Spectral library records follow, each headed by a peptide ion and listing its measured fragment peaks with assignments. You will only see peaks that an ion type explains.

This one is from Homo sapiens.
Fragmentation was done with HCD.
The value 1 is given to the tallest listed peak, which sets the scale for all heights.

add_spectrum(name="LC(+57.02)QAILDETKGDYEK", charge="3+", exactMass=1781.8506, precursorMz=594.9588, MZ=np.array([129.102, 130.086, 133.043, 136.076, 147.113, 157.134, 185.129, 199.181, 200.103, 201.123, 227.175, 229.118, 246.127, 258.145, 274.121, 289.095, 313.188, 360.133, 439.219, 445.222, 473.217, 476.221, 542.739, 557.264, 599.286, 655.822, 691.346, 691.849, 746.363, 746.869, 755.374, 835.394, 969.461, 1084.480, 1197.561, 1381.684]), i=np.array([0.59, 0.33, 0.11, 0.42, 0.66, 0.20, 0.10, 0.47, 0.14, 0.12, 0.15, 0.16, 0.21, 0.13, 0.74, 0.21, 0.32, 0.49, 0.19, 0.12, 0.15, 0.11, 0.14, 0.12, 0.62, 0.45, 0.47, 0.47, 0.37, 1.00, 0.35, 0.16, 0.19, 0.50, 0.59, 0.14]), assignment=["y1-18", "y1-17", "immonium C(cam)", "immonium Y", "y1", "internal AI-28", "internal AI", "internal IL-28", "internal QA", "internal LD-28", "internal IL", "internal LD", "a2", "y2-18", "b2", "internal C(+57.02)Q", "internal QAI", "internal C(+57.02)QA", "y3", "a4", "b4", "y8-18^2+", "y9^2+", "y14^3+", "y10^2+", "y11^2+", "y12^2+", "y12^2+ isotope", "y13-18^2+", "y13-17^2+", "y13^2+", "y14^2+", "y8", "y9", "y10", "y12"])
ID confidence: confident

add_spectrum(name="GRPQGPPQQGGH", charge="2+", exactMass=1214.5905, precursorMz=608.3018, MZ=np.array([110.071, 127.086, 155.081, 156.077, 195.087, 197.103, 213.098, 214.130, 226.118, 243.109, 252.109, 270.119, 288.648, 297.160, 323.172, 345.687, 380.165, 381.152, 398.178, 409.716, 411.247, 439.241, 451.229, 468.267, 479.237, 493.223, 496.262, 501.736, 509.207, 576.287, 593.314, 599.298, 599.788, 605.308, 623.288, 690.368, 720.340, 777.362, 790.432, 818.426, 888.397, 918.489, 946.483, 975.511, 1002.475, 1003.502, 1032.532, 1043.499, 1060.527]), i=np.array([0.50, 0.03, 0.03, 1.00, 0.06, 0.27, 0.28, 0.20, 0.07, 0.02, 0.03, 0.32, 0.05, 0.07, 0.03, 0.06, 0.07, 0.19, 0.08, 0.05, 0.05, 0.11, 0.02, 0.06, 0.03, 0.03, 0.23, 0.03, 0.05, 0.02, 0.12, 0.03, 0.14, 0.02, 0.10, 0.04, 0.11, 0.12, 0.27, 0.26, 0.02, 0.25, 0.19, 0.15, 0.10, 0.18, 0.34, 0.09, 0.44]), assignment=["immonium H", "internal GP-28", "internal GP", "y1", "y2-18", "b2-17", "y2", "b2", "internal PQ", "internal QGG", "y3-18", "y3", "b6-17^2+", "b6^2+", "internal PPQ", "b7^2+", "y4-18", "y4-17", "y4", "b8^2+", "a4", "b4", "internal PPQQ", "a5", "b5-17", "y10-17^2+", "b5", "y10^2+", "y5-17", "b6-17", "b6", "precursor-18^2+", "precursor-17^2+", "internal PQGPPQ", "y6", "b7", "y7", "y8", "a8", "b8", "y9-17", "a9", "b9", "a10", "y10", "b10", "a11", "b11-17", "b11"])
ID confidence: confident

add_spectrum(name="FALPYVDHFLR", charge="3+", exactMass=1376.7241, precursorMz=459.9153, MZ=np.array([110.071, 120.081, 136.075, 175.118, 191.118, 219.113, 286.672, 288.201, 349.518, 360.192, 393.717, 435.272, 475.245, 514.767, 523.773, 572.332, 580.307, 670.333, 687.357, 786.423, 949.487, 1046.532]), i=np.array([0.03, 1.00, 0.09, 0.07, 0.26, 0.28, 0.02, 0.02, 0.03, 0.02, 0.02, 0.03, 0.09, 0.02, 0.48, 0.20, 0.02, 0.02, 0.19, 0.27, 0.22, 0.09]), assignment=["immonium H", "immonium F", "immonium Y", "y1", "a2", "b2", "y4^2+", "y2", "y8^3+", "internal PYV", "y6^2+", "y3", "y7^2+", "y8-18^2+", "y8^2+", "y4", "y9^2+", "y5-17", "y5", "y6", "y7", "y8"])
ID confidence: confident

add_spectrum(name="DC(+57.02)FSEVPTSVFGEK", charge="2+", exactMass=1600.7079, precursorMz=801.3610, MZ=np.array([120.081, 129.102, 130.086, 147.113, 235.107, 248.070, 276.065, 333.176, 346.139, 364.150, 423.132, 463.215, 480.245, 492.155, 510.165, 579.318, 621.198, 639.209, 666.343, 720.268, 738.273, 846.436, 864.446, 963.514, 1092.559, 1179.584, 1326.654]), i=np.array([0.24, 0.07, 0.03, 0.07, 0.02, 0.07, 0.37, 0.08, 0.02, 0.03, 0.09, 0.03, 0.16, 0.07, 0.03, 0.03, 0.10, 0.05, 0.03, 0.04, 0.04, 0.03, 1.00, 0.22, 0.10, 0.16, 0.13]), assignment=["immonium F", "y1-18", "y1-17", "y1", "internal FS", "a2", "b2", "y3", "internal FSE-18", "internal FSE", "b3", "y4-17", "y4", "b4-18", "b4", "y5", "b5-18", "b5", "y6", "b6-18", "b6", "y8-18", "y8", "y9", "y10", "y11", "y12"])
ID confidence: confident

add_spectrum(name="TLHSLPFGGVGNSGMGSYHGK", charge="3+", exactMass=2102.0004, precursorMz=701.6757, MZ=np.array([104.053, 110.072, 120.081, 129.103, 136.076, 147.113, 173.129, 187.144, 201.124, 204.135, 225.099, 301.130, 325.188, 338.184, 341.195, 352.199, 421.220, 439.231, 446.739, 455.744, 504.256, 534.304, 552.315, 591.289, 648.311, 767.845, 776.354, 779.350, 836.372, 892.466, 910.480, 923.404, 1009.552, 1037.447, 1066.575, 1077.441, 1094.469, 1307.586]), i=np.array([0.13, 0.74, 0.42, 0.38, 0.15, 0.21, 0.26, 0.20, 0.37, 0.38, 0.18, 0.18, 0.19, 0.14, 0.50, 0.35, 0.22, 0.27, 0.14, 0.14, 0.14, 0.66, 0.45, 0.13, 0.86, 0.14, 0.34, 0.31, 0.80, 0.20, 1.00, 0.63, 0.17, 0.34, 0.14, 0.47, 0.88, 0.13]), assignment=["immonium M", "immonium H", "immonium F", "y1-18", "immonium Y", "y1", "internal SL-28", "a2", "internal SL", "y2", "internal HS", "internal YH", "b6^2+", "internal LHS", "y3", "b3", "b4-18", "b4", "b9-18^2+", "b9^2+", "y4", "b5-18", "b5", "y5", "y6", "y16-17^2+", "y16^2+", "y7", "y8", "b9-18", "b9", "y9", "b10", "y10", "b11", "y11-17", "y11", "y14"])
ID confidence: confident

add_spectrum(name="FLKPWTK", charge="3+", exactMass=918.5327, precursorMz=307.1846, MZ=np.array([120.081, 129.102, 130.086, 147.113, 159.092, 230.149, 233.164, 248.160, 266.150, 321.683, 330.197, 385.187, 386.738, 416.230, 434.239, 513.280, 531.292, 659.384]), i=np.array([1.00, 0.74, 0.02, 0.03, 0.01, 0.04, 0.06, 0.14, 0.03, 0.06, 0.07, 0.08, 0.05, 0.01, 0.06, 0.06, 0.70, 0.04]), assignment=["immonium F", "y1-18", "y1-17", "y1", "immonium W", "y2-18", "a2", "y2", "y4^2+", "y5-17^2+", "y5^2+", "internal PWT", "y6^2+", "y3-18", "y3", "y4-18", "y4", "y5"])
ID confidence: confident